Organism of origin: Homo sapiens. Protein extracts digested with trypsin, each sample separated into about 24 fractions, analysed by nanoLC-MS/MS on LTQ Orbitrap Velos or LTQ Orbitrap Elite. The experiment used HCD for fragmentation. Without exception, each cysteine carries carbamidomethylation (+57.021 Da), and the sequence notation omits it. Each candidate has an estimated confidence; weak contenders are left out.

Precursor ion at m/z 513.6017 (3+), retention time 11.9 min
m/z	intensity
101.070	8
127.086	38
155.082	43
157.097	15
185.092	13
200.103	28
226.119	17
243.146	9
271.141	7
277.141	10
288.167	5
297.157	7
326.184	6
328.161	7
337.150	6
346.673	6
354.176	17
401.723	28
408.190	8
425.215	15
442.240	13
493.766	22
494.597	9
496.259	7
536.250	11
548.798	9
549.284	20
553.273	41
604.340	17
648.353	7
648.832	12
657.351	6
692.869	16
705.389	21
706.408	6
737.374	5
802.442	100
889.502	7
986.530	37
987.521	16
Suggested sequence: GPAQAQPSPTTERAK, probability 99%
Mass error: -1.0 ppm
Backbone bonds with an ion: 9 of 14
From protein: Bridging integrator 2 (BIN2, Q9UBW5)
Precursor neutral mass: 1537.783 Da
Fragment assignments:
m/z 604.340: y5
m/z 705.389: y6 +T
m/z 802.442: y7 +P
m/z 401.723: y7²⁺
m/z 986.530: y9 +PS
m/z 493.766: y9²⁺
m/z 657.351: y12²⁺ +QAQ
m/z 692.869: y13²⁺ +A
m/z 494.597: y14³⁺ +P
m/z 155.082: b2 +GP
m/z 226.119: b3 +A
m/z 354.176: b4 +Q
m/z 425.215: b5 +A
m/z 553.273: b6 +Q
m/z 243.146: y4-H2O²⁺
m/z 548.798: y10-H2O²⁺
m/z 549.284: y10-NH3²⁺
m/z 648.832: y12-NH3²⁺
m/z 337.150: b4-NH3
m/z 408.190: b5-NH3
m/z 536.250: b6-NH3
m/z 127.086: a2
m/z 326.184: a4
m/z 157.097: PS-CO internal
m/z 185.092: PS internal
m/z 200.103: AQ internal
m/z 271.141: AQA internal
m/z 297.157: PAQ internal
m/z 328.161: QAQ internal
m/z 101.070: immonium Q